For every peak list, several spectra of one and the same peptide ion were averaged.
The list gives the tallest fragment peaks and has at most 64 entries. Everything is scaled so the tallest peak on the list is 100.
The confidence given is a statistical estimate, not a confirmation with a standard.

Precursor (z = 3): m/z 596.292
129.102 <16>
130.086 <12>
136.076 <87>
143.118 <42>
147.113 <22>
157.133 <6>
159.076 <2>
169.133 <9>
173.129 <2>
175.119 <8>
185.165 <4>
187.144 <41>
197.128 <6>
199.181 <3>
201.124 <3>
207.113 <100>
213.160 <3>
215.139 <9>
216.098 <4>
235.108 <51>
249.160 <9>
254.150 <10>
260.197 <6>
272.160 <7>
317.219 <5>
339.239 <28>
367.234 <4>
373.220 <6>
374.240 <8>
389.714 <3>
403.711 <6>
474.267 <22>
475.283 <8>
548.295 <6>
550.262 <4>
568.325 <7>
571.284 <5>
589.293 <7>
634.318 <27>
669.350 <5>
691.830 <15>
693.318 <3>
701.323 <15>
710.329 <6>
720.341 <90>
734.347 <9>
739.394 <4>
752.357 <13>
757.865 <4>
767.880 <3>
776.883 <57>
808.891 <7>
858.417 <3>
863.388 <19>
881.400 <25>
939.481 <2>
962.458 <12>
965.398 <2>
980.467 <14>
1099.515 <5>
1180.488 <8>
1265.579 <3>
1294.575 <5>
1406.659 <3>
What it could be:
1) AYIGN(deam)GDRAETYTGGLK - 99%
Chemical formula: C77H119N21O28 | Calculated monoisotopic mass: 1785.8533 Da | Matched intensity: 57% | Cleavages seen: 13 of 16 | Protein: Outer membrane porin C (ompC, P06996) | Location: 231-247 | Order not shown by the fragments: G6-D7, A9-E10, T11-Y12
Labelled peaks:
129.102 → y_1-H2O
130.086 → y_1-NH3
136.076 → imm Y
147.113 → y_1
159.076 → internal TG
207.113 → a_2
216.098 → internal TGG
235.108 → b_2
260.197 → y_2
317.219 → y_3
374.240 → y_4
475.283 → y_5
548.295 → y_10 2+
634.318 → y_12 2+
691.830 → y_13 2+
720.341 → y_14 2+
739.394 → y_7
767.880 → y_15-H2O 2+
776.883 → y_15 2+
858.417 → y_16 2+
939.481 → y_9
1294.575 → b_12-H2O

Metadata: The sample derives from Escherichia coli. The spectra were recorded with HCD fragmentation.